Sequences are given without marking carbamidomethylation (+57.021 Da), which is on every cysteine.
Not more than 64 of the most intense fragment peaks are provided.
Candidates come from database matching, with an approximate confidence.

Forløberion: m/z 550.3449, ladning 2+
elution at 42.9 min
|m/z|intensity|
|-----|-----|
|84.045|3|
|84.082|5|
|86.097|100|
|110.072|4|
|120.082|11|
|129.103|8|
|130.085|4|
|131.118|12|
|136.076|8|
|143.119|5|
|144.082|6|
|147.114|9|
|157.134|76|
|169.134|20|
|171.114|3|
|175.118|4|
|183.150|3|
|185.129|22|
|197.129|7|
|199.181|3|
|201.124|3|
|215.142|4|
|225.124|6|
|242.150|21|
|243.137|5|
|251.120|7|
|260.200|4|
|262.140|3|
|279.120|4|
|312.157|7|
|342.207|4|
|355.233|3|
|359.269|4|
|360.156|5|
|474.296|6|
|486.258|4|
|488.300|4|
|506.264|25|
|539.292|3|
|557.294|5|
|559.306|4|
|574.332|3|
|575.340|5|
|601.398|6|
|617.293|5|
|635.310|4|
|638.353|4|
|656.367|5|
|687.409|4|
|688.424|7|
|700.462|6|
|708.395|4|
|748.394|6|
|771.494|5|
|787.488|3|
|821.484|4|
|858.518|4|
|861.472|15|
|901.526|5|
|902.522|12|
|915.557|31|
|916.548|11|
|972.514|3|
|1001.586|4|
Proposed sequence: AIGSAVLEVIK - 99%
Formula: C50H90N12O15
Calculated monoisotopic mass: 1098.6649 Da
Intensity explained: 57%
Cleavages seen: 9 of 10
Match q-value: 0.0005
Labelled peaks: 147.114 y1 | 260.200 y2 | 359.269 y3 | 488.300 y4 | 601.398 y5 | 700.462 y6 | 771.494 y7 | 858.518 y8 | 915.557 y9 | 185.129 b2 | 242.150 b3 | 129.103 y1-H2O | 130.085 y1-NH3 | 157.134 a2 | 143.119 int IG-CO | 171.114 int IG | 215.142 int LE-CO | 225.124 int LE-H2O | 243.137 int LE | 342.207 int VLE | 84.045 Imm-E-H2O | 84.082 Imm-K-NH3 | 86.097 Imm-L/I

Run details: Source species: Homo sapiens. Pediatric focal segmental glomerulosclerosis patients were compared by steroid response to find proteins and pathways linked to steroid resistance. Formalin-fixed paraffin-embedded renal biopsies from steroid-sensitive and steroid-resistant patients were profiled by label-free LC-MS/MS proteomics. FFPE sections deparaffinized (xylene, ethanol series), lysed/reduced/alkylated at 99°C, trypsin digested, C18 desalted; EASY-nLC 1200 C18 75 min gradient on Q Exactive HF-X, DDA, HCD. The sample: material: kidney biopsy, formalin-fixed paraffin-embedded; clinical group: focal segmental glomerulosclerosis (children). The sample was digested using trypsin. The experiment used HCD for fragmentation.